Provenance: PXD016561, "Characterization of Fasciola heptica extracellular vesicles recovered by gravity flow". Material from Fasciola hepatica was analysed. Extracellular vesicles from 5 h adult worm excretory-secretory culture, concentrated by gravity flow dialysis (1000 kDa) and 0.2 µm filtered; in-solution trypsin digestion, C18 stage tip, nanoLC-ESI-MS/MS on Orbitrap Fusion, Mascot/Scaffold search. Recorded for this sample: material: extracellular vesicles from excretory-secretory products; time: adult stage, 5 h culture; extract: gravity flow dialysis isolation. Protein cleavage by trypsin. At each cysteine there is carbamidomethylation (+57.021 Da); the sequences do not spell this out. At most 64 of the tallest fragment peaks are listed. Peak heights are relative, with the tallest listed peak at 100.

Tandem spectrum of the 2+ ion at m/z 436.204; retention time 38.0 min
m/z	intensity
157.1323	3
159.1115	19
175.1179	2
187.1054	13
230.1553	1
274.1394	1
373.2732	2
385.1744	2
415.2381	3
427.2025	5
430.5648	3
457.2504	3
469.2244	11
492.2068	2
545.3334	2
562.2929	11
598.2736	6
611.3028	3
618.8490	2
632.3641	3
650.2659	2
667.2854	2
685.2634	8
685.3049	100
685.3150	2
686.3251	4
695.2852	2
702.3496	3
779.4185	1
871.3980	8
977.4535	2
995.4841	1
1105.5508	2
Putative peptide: SVSEYMR
P(correct): 95%
Also possible: none
Modifications: none
Theoretical neutral mass: 870.3906 Da
Explained intensity: 72%
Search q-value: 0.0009
Protein: ATP-binding cassette sub-family B member (D915_001064, A0A4E0RJ38)
Protein positions: 639-645
Ions assigned:
- 175.1179: y1
- 469.2244: y3
- 598.2736: y4
- 685.3049: y5
- 187.1054: b2
- 274.1394: b3
- 667.2854: y5-H2O
- 385.1744: b4-H2O
- 159.1115: a2
- 427.2025: prec-H2O++
- 871.3980: prec